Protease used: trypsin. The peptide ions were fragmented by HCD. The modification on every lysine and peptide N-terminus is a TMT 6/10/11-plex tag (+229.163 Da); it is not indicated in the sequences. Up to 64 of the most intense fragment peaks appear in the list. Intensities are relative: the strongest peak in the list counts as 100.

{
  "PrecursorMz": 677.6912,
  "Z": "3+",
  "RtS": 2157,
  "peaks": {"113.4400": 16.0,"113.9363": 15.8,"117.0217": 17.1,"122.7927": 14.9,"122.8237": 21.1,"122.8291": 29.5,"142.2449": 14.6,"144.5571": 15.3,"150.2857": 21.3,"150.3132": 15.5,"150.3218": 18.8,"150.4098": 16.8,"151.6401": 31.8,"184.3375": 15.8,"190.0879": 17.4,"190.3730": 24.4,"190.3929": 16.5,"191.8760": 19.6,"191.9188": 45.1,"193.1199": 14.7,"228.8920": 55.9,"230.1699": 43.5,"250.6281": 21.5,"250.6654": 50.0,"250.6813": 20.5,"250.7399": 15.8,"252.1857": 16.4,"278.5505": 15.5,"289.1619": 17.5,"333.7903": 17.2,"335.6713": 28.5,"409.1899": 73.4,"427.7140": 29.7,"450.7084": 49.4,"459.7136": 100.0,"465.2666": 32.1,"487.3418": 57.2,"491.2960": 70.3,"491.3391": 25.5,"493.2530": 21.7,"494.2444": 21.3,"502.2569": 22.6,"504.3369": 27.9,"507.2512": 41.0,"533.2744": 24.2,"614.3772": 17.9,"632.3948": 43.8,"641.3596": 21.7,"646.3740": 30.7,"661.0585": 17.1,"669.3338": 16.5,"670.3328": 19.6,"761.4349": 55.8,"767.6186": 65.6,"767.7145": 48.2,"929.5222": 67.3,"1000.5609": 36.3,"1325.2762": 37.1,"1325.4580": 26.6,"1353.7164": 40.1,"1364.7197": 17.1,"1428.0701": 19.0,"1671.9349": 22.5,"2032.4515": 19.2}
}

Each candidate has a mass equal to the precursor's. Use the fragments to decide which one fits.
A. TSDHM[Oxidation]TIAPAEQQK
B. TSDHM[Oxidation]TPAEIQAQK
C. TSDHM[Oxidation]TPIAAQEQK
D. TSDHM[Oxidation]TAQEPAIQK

Chosen: A (TSDHM[Oxidation]TIAPAEQQK). Matched b and y ions per candidate: 11 for A, 6 for B, 7 for C and 6 for D.

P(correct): 0.99
Peak labels:
230.1699  whole tag
335.6713  b4 2+
409.1899  b5 2+
450.7084  b6-H2O 2+
459.7136  b6 2+
465.2666  y6 2+
504.3369  y2
507.2512  b7-H2O 2+
533.2744  b3
632.3948  y3
670.3328  b4
761.4349  y4
929.5222  y6
1000.5609  y7